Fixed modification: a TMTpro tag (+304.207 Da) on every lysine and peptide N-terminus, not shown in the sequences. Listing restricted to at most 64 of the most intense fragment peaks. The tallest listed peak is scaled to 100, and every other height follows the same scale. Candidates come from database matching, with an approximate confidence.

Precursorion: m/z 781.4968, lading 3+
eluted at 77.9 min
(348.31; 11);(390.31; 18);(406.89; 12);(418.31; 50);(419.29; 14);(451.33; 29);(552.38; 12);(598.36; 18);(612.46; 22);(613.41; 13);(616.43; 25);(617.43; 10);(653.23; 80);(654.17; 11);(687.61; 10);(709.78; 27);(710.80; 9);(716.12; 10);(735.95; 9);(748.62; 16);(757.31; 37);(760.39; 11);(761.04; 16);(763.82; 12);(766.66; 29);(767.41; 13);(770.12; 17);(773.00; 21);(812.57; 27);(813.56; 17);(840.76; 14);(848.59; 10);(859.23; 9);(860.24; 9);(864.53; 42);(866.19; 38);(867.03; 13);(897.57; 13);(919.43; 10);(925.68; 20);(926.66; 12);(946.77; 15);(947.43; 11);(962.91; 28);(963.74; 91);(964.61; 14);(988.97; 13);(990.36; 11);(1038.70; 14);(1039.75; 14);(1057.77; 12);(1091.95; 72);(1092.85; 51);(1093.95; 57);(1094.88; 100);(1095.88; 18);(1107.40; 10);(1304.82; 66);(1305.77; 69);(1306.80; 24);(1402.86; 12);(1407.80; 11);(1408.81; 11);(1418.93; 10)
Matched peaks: 390.31 (a_1) | 418.31 (b_1) | 419.29 (b_1 isotope) | 598.36 (b_3-H2O) | 612.46 (y_5) | 616.43 (b_3) | 617.43 (b_3 isotope) | 653.23 (y_8++) | 709.78 (y_9++) | 812.57 (b_5) | 813.56 (b_5 isotope) | 864.53 (y_12++) | 866.19 (b_10++) | 925.68 (b_6) | 926.66 (b_6 isotope) | 1038.70 (b_7) | 1304.82 (y_8)
ID: LPTPVLLPYKPQVIR [good, 90%]
Formula: C100[13C]14H190N22[15N]4O25
Mass error: -2.6 ppm
Bonds covered: 6 of 14
Protein: MMS19 nucleotide excision repair protein homolog (MMS19, Q96T76)
Position in protein: 984-998
Species: Homo sapiens

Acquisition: In terms of species, the sample is from Homo sapiens. HEK293T cells were subjected to Torin1 treatment or withdrawal of single amino acids, and newly synthesized proteins were labelled with azidohomoalanine, enriched on streptavidin and quantified by TMTpro 16plex. Conditions of this sample: strain: HEK293T; material: cultured cells; extract: AHA-labelled newly synthesized proteins, streptavidin enrichment. Protease used: trypsin. Acquisition details: instrument Orbitrap Fusion Lumos, fragmentation CID. Fragments were measured at unit resolution, so match them within 0.5 m/z.